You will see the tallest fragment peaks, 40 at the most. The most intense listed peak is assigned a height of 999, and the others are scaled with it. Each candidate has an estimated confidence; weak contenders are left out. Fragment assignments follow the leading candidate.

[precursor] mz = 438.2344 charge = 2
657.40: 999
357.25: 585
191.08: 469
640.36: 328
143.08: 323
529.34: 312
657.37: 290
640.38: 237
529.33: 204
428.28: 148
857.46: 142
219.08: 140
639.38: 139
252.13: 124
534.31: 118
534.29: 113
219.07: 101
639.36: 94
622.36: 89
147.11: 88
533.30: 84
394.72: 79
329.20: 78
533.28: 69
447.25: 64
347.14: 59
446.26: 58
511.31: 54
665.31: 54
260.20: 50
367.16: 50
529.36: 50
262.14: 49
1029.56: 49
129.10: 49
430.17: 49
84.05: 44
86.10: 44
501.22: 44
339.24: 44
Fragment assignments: 86.10: imm. L/I | 129.10: y1-H2O | 147.11: y1 | 219.08: b2 | 260.20: y2 | 329.20: y6++ | 339.24: y3-H2O | 347.14: b3 | 357.25: y3 | 394.72: y7++ | 428.28: y4 | 430.17: b4-H2O | 501.22: b5-H2O | 529.34: y5 | 639.38: y6-H2O | 640.36: y6-NH3 | 657.40: y6
Possible identities:
1) SMQTAPIK (0.99)
Modified residues: none; Formula: C37H66N10O12S; Calculated monoisotopic mass: 874.4582 Da; Share of listed intensity explained: 52%; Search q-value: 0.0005; Protein: 3-methyl-2-oxobutanoate hydroxymethyltransferase (panB, O25698); Protein positions: 2-9; Organism: Helicobacter pylori; Precursor neutral mass: 874.454 Da

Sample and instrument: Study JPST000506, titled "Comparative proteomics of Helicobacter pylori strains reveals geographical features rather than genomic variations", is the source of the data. Sample details: organism: Helicobacter pylori. The protease used was trypsin.